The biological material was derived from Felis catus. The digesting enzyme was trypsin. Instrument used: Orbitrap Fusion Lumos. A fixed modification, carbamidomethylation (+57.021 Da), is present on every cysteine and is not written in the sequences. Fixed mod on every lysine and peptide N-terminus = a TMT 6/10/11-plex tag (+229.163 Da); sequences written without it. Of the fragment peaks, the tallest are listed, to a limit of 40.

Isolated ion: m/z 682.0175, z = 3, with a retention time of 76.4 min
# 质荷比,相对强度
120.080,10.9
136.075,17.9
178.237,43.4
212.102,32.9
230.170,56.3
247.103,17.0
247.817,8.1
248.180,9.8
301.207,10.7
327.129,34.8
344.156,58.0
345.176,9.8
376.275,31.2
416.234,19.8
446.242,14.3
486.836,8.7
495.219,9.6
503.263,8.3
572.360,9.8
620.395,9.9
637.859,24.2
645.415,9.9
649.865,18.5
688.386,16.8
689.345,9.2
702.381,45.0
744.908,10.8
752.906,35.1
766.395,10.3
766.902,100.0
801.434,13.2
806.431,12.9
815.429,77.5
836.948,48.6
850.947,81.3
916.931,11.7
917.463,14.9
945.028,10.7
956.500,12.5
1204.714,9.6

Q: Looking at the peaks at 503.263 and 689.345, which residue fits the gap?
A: With a residue mass of 186.079, tryptophan (W) matches the gap of 186.082.

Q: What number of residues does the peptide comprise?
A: 14 residues in total.

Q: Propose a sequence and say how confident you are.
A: ADSWVEKEEPAPNN
Estimated confidence: 0.99

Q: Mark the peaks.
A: 212.10 -> PN internal, 230.17 -> whole tag, 247.10 -> y2, 301.21 -> b1, 327.13 -> y3-NH3, 344.16 -> y3, 416.23 -> b2, 495.22 -> y5-NH3, 503.26 -> b3, 637.86 -> b7 2+, 689.35 -> b4, 702.38 -> b8 2+, 766.90 -> b9 2+, 806.43 -> b10-H2O 2+, 815.43 -> b10 2+, 850.95 -> b11 2+, 917.46 -> b6, 956.50 -> b13 2+

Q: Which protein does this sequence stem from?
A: DBC1/CARP1 catalytically inactive NUDIX hydrolase domain-containing protein (CCAR2, A0ABI8A8M2), residues 905 to 918.

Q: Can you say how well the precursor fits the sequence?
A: The error is -0.4 ppm relative to the theoretical m/z of 682.0178.